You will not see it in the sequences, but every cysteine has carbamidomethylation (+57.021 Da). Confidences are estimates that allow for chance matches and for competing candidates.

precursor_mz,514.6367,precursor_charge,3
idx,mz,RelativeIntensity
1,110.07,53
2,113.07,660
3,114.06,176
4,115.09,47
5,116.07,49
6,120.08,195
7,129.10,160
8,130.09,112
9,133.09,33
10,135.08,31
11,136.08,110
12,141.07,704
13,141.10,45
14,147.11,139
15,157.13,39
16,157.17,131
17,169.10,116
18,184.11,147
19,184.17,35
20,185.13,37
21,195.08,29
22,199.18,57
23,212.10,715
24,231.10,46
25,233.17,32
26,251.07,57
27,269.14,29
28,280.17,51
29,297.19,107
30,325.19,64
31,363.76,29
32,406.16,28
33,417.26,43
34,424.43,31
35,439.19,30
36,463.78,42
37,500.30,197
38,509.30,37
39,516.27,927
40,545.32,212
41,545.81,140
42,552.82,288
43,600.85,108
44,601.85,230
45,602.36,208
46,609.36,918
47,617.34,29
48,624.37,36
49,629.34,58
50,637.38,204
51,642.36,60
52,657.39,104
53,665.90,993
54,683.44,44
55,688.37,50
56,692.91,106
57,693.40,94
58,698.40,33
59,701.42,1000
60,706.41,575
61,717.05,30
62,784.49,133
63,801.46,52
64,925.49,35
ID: (+43.01)-PAIIFRIAARNEK, 0.99
Modified residues: carbamylation on the N-terminus | Monoisotopic mass: 1540.8838 Da | Precursor error: +2.9 ppm | Backbone bonds with an ion: 8 of 12 | Neutral mass: 1540.888 Da
Ions assigned: a1 113.07, Imm-F 120.08, y1-H2O 129.10, y1-NH3 130.09, b1 141.07, y1 147.11, internal-AI-CO 157.13, a2 184.11, internal-AI 185.13, b2 212.10, a3 297.19, b3 325.19, y9++ 552.82, y10-NH3++ 600.85, y10++ 609.36, y5 617.34, y11-NH3++ 657.39, y11++ 665.90, y6 688.37, y12-NH3++ 692.91, b12++ 698.40, y12++ 701.42, y7 801.46

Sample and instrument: Source species: Homo sapiens. The sample: strain: U2OS; treatment: untreated; time: 0 h; extract: His10-SUMO-2 conjugate purification (denaturing). The proteins underwent trypsin digestion. Fragment ions were generated by HCD.